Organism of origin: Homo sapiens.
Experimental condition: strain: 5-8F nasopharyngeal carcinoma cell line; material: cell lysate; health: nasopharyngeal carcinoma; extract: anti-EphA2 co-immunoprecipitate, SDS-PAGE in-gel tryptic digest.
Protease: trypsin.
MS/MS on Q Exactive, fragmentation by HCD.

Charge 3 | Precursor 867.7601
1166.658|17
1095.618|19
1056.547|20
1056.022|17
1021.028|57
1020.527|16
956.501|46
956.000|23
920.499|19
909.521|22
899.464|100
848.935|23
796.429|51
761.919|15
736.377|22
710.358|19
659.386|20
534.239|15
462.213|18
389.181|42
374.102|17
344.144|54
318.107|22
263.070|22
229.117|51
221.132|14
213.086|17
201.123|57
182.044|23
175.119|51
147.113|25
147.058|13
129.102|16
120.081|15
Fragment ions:
y1: 175.12
y5: 659.39
y6: 796.43
y7: 909.52
y9: 1095.62
y10: 1166.66
y13(2+): 761.92
y14(2+): 848.94
y15(2+): 899.46
y16(2+): 956.00
y17(2+): 1020.53
b2: 229.12
b3: 344.14
a2: 201.12
internal-DM[Oxidation]: 263.07
internal-LTC[Propionamide]: 389.18
y16(2+) isotope: 956.50
Candidate peptides:
  VEDM[Oxidation]AELTC[Propionamide]LNEASVLHNLKER - 90%
Molecular formula: C108H181N31O39S2
Calculated monoisotopic mass: 2600.2574 Da
Share of listed intensity explained: 64%
Bonds covered: 13 of 21
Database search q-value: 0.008
Protein match: Myosin-9 (MYH9, P35579)
Protein positions: 83-104
Neutral mass: 2600.258 Da